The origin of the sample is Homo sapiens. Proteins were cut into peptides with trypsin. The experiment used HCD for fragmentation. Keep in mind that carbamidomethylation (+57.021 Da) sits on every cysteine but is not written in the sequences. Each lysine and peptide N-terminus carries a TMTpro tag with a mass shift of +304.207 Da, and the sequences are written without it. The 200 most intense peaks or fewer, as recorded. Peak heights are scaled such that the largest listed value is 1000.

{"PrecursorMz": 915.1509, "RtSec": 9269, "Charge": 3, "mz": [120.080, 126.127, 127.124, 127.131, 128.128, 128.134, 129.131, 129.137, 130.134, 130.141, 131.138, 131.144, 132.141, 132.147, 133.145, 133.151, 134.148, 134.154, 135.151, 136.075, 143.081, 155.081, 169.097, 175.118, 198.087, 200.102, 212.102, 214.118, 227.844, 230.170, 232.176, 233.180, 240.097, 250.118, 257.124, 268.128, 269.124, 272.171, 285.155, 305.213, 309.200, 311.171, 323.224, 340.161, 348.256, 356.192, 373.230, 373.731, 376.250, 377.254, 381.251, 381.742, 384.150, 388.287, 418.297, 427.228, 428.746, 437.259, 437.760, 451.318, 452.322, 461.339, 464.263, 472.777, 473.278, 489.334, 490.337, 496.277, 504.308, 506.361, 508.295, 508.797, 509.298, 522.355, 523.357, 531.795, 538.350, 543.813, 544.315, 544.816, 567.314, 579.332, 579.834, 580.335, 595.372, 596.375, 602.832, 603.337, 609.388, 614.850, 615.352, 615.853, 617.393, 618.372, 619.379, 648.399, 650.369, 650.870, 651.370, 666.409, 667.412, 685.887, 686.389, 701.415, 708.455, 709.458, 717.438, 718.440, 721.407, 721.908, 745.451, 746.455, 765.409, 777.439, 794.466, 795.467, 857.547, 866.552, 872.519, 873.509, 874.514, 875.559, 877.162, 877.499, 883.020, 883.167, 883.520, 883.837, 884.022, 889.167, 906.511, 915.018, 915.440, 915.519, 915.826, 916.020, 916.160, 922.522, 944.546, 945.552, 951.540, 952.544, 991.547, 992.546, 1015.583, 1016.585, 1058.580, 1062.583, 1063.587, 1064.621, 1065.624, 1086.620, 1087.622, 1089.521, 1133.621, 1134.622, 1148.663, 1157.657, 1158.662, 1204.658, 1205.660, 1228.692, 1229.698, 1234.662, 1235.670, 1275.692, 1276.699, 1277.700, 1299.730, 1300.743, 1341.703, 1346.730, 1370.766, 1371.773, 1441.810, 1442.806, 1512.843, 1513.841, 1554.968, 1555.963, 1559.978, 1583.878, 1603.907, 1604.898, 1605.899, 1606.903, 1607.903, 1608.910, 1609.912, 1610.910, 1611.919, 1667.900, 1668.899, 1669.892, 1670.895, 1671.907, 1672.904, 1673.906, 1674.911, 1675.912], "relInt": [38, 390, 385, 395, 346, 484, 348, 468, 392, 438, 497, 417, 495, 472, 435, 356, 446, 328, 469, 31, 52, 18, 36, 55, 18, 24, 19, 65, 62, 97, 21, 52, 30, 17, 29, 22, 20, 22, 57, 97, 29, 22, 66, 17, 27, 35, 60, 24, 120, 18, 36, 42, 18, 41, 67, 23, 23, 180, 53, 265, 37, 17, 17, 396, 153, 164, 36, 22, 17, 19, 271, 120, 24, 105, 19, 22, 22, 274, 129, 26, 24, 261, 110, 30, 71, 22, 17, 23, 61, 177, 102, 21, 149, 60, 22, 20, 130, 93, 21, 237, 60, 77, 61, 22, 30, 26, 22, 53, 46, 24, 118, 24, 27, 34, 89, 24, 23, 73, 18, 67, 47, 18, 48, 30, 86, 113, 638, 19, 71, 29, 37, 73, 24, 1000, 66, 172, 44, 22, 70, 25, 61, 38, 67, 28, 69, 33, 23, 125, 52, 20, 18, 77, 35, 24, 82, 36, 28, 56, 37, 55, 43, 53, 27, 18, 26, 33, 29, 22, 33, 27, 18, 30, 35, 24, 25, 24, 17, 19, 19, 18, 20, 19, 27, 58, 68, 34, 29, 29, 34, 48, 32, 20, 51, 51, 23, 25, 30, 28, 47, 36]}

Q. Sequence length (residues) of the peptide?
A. Length: 23 residues.

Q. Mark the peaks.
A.
y1 +K: 451.318
y2 +A: 522.355
y3 +S: 609.388
y4 +G: 666.409
y5 +Q: 794.466
y6 +Q: 922.522
y7 +S[+79.9663]: 1089.521
b1 +L: 418.297
b2 +A: 489.334
b3 +Q: 617.393
b4 +Q: 745.451
b5 +Q: 873.509
b6 +A: 944.546
b7 +A: 1015.583
b8 +A: 1086.620
b9 +A: 1157.657
b10 +A: 1228.692
b11 +A: 1299.730
b12 +A: 1370.766
b13 +A: 1441.810
b14 +A: 1512.843
b15 +A: 1583.878
y4-H2O: 648.399
y5-NH3: 777.439
y7-H3PO4: 991.547
y7-H3PO4(2+): 496.277
y8-H3PO4: 1062.583
y8-H3PO4(2+): 531.795
y9-H3PO4: 1133.621
y9-H3PO4(2+): 567.314
y10-H3PO4: 1204.658
y10-H3PO4(2+): 602.832
y11-H3PO4: 1275.692
y12-H3PO4: 1346.730
a2: 461.339
internal AAA: 214.118
internal AAAA: 285.155
cleaved tag: 305.213
reporter: 126.127
reporter: 127.124
reporter: 127.131
reporter: 128.128
reporter: 128.134
reporter: 129.131
reporter: 129.137
reporter: 130.134
reporter: 130.141
reporter: 131.138
reporter: 131.144
reporter: 132.141
reporter: 132.147
reporter: 133.145
reporter: 133.151
reporter: 134.148
reporter: 134.154
reporter: 135.151
y1+i: 452.322
b2+i: 490.337
y2+i: 523.357
y10-H3PO4(2+)+i: 603.337
y4+i: 667.412
b4+i: 746.455
y5+i: 795.467
b5+i: 874.514
b6+i: 945.552
y7-H3PO4+i: 992.546
b7+i: 1016.585
y8-H3PO4+i: 1063.587
b8+i: 1087.622
y9-H3PO4+i: 1134.622
b9+i: 1158.662
y10-H3PO4+i: 1205.660
b10+i: 1229.698
y11-H3PO4+i: 1276.699
y11-H3PO4+2i: 1277.700
b11+i: 1300.743
b12+i: 1371.773
b13+i: 1442.806
b14+i: 1513.841

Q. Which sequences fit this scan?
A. LAQQQAAAAAAAAAAAS[+79.9663]QQGSAK (99%)

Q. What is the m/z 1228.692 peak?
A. Identity of m/z 1228.692: b10 - the first 10 residues (LAQQQAAAAA), charge 1+.